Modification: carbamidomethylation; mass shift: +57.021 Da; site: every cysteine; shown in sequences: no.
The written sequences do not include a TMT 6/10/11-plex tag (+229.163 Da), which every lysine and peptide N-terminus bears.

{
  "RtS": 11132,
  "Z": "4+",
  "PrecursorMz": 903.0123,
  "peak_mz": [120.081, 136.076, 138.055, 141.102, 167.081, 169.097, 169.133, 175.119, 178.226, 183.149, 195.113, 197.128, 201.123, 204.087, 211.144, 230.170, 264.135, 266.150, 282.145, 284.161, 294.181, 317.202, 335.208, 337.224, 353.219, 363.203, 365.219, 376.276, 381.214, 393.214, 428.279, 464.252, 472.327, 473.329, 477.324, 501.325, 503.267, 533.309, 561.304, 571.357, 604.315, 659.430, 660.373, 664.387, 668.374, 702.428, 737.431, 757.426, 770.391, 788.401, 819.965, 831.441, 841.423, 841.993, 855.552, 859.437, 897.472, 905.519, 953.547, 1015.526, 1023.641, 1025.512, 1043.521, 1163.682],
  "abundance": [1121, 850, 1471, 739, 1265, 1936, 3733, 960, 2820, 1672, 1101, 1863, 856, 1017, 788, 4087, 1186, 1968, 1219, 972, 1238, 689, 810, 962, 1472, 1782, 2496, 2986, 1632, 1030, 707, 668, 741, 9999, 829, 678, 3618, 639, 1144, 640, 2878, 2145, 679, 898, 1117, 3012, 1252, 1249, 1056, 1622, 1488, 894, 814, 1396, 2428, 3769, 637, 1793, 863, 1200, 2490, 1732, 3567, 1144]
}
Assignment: SADTPSAPSPPPTPAPVPVPLPPSVPAPVSVPK (90%)
Modified residues: only the fixed ones | Elemental formula: C162[13C]8H272N36[15N]2O47 | Theoretical neutral mass: 3608.0271 Da | Explained intensity: 70% | Bonds covered: 12 of 32 | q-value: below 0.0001 | From protein: Epidermal growth factor receptor kinase substrate 8 (Eps8, Q08509) | Location: 616-648 | Taxon: Mus musculus | Neutral mass: 3608.020 Da
Annotated peaks:
- 141.102: AP-CO internal
- 169.097: AP internal
- 169.133: PV-CO internal
- 183.149: PL-CO internal
- 195.113: PP internal
- 197.128: PV internal
- 211.144: PL internal
- 230.170: intact tag
- 264.135: PSP-H2O internal
- 266.150: PAP internal
- 282.145: PSP internal
- 284.161: PSV internal
- 294.181: PVP internal
- 317.202: b1
- 365.219: PAPV internal
- 376.276: y1
- 381.214: PPSV internal
- 393.214: PPPT internal
- 428.279: y6++
- 464.252: PPTPA internal
- 473.329: y2
- 503.267: b3
- 561.304: PPPTPA internal
- 604.315: b4
- 659.430: y4
- 702.428: y12++
- 770.391: b6-H2O
- 788.401: b6
- 831.441: a7
- 841.423: b7-H2O
- 855.552: y6
- 859.437: b7
- 1015.526: a9
- 1023.641: y8
- 1025.512: b9-H2O
- 1043.521: b9

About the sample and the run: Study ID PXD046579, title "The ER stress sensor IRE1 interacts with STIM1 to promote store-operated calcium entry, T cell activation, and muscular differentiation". Sample organism: Mus musculus. The sample: strain: mouse embryonic fibroblasts; material: cells; medium: 25 mM glucose medium; extract: Fe-NTA phosphopeptide enrichment; mixed genotypes: IRE1 knockout and IRE1 knockout with IRE1-HA re-expression. Proteins were cut into peptides with trypsin. Acquisition details: instrument Orbitrap Fusion Lumos, fragmentation HCD.